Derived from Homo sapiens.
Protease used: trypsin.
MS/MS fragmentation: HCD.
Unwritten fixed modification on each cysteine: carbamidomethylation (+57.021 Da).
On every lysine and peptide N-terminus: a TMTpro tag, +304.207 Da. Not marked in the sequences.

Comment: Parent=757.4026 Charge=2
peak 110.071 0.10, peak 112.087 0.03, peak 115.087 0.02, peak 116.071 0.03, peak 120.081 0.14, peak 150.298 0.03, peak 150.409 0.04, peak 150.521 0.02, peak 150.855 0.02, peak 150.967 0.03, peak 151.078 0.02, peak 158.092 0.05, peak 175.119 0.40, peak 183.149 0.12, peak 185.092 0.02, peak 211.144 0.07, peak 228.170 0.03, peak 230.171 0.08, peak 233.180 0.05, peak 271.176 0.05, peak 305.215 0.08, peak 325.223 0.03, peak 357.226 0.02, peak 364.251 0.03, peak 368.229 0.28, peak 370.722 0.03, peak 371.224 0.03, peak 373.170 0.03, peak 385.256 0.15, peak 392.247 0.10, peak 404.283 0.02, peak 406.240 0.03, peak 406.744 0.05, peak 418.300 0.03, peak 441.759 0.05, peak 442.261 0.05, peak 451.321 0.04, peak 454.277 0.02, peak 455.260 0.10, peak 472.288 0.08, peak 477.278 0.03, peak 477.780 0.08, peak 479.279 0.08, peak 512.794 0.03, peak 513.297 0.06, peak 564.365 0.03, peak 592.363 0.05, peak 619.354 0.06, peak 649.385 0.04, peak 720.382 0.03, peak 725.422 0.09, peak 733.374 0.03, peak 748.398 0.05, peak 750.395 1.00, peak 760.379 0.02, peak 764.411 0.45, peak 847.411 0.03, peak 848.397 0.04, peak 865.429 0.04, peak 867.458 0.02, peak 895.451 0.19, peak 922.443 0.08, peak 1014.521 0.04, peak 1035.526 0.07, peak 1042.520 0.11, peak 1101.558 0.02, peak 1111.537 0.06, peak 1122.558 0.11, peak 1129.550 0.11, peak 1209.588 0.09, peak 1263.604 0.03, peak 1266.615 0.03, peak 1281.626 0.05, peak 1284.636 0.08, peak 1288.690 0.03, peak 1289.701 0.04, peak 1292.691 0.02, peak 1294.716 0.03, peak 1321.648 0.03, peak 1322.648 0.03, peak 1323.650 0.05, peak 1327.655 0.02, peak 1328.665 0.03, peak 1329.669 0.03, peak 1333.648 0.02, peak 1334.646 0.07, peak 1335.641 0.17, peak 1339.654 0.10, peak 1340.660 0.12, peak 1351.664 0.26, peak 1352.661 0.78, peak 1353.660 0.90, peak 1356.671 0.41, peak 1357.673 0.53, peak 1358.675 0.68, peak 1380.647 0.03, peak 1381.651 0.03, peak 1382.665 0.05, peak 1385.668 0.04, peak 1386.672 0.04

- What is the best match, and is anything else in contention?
  SSLGDMFSPIR
Confidence: 0.99
Next best: none found

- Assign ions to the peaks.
  175.119 y1, 385.256 y3, 472.288 y4, 619.354 y5, 750.395 y6, 865.429 y7, 922.443 y8, 1035.526 y9, 1122.558 y10, 392.247 b1, 479.279 b2, 592.363 b3, 649.385 b4, 764.411 b5, 895.451 b6, 1042.520 b7, 1129.550 b8, 158.092 y1-NH3, 271.176 y2-NH3, 368.229 y3-NH3, 454.277 y4-H2O, 455.260 y4-NH3, 733.374 y6-NH3, 847.411 y7-H2O, 848.397 y7-NH3, 1111.537 b8-H2O, 364.251 a1, 564.365 a3, 867.458 a6, 1014.521 a7, 1101.558 a8, 748.398 prec-H2O^2+, 373.170 SLGD internal, 112.087 imm. R-NH3, 120.081 imm. F, 305.215 cleaved tag

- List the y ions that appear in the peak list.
  y1, y3, y4, y5, y6, y7, y8, y9 and y10.

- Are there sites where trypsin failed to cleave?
  None were missed.

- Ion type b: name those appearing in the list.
  b1, b2, b3, b4, b5, b6, b7 and b8.

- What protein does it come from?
  Protein NEDD1 (NEDD1, Q8NHV4), residues 404 to 414.